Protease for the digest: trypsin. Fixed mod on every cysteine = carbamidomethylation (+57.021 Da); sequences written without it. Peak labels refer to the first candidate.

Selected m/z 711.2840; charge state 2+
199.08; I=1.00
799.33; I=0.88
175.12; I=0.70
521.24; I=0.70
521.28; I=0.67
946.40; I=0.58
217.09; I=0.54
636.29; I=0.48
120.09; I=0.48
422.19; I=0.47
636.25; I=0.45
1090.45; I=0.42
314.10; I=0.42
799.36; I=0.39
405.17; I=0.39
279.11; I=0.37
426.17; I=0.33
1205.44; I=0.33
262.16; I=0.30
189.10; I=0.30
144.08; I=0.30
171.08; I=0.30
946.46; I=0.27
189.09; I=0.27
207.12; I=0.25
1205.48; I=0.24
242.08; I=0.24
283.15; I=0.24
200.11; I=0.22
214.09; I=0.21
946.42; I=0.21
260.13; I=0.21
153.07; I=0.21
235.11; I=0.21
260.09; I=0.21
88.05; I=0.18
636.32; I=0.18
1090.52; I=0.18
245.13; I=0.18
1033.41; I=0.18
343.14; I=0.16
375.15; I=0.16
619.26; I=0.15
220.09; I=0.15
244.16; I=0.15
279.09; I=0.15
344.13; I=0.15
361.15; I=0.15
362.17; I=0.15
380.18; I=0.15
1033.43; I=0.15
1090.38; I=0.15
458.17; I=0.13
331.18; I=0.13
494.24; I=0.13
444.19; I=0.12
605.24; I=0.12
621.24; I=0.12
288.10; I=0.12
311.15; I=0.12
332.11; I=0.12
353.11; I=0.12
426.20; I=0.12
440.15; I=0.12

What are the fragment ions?
521.24 = y4; 799.33 = y6 +YD; 946.40 = y7 +F; 1033.43 = y8 +S; 1090.45 = y9 +G; 1205.48 = y10 +D; 332.11 = b3 +DTD; 314.10 = b3-H2O; 189.09 = a2; 260.09 = internal-DGS

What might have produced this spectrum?
DTDGSFYDVCSR
Conf.: 99%